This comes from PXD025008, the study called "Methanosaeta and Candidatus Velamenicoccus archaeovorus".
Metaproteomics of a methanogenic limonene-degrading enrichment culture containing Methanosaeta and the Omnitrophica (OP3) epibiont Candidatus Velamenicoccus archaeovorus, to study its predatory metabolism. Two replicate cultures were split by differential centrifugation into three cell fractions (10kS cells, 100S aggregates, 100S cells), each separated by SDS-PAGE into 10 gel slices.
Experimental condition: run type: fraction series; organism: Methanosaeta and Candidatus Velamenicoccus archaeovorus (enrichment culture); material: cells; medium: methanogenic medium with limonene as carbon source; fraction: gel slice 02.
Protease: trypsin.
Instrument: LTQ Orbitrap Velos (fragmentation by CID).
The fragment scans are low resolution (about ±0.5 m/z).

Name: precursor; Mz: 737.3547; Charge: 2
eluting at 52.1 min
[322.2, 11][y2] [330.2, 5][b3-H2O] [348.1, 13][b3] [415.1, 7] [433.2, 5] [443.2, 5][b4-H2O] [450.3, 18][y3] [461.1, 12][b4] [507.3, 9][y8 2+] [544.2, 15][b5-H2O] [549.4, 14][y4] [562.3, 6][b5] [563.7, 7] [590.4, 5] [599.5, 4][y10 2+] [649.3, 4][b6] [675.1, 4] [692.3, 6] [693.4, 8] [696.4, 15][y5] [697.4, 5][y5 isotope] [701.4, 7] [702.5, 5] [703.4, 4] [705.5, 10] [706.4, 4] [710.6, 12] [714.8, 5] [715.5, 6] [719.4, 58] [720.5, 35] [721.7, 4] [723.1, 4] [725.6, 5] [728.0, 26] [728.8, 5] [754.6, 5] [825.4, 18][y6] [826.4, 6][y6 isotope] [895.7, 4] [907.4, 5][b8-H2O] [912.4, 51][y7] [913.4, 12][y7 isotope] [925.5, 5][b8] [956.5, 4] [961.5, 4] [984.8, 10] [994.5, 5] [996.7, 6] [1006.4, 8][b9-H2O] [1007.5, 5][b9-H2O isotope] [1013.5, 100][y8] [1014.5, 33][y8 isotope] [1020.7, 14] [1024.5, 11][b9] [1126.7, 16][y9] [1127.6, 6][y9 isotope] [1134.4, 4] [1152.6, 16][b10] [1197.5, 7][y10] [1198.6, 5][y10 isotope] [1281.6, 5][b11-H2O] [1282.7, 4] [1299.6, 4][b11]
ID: EFAITSEM[+15.9949]VQFR
Confidence: very strong
PTMs: oxidation on M8
Chemical formula: C65H100N16O21S
Calculated monoisotopic mass: 1472.6970 Da
Backbone bonds with an ion: 10 of 11
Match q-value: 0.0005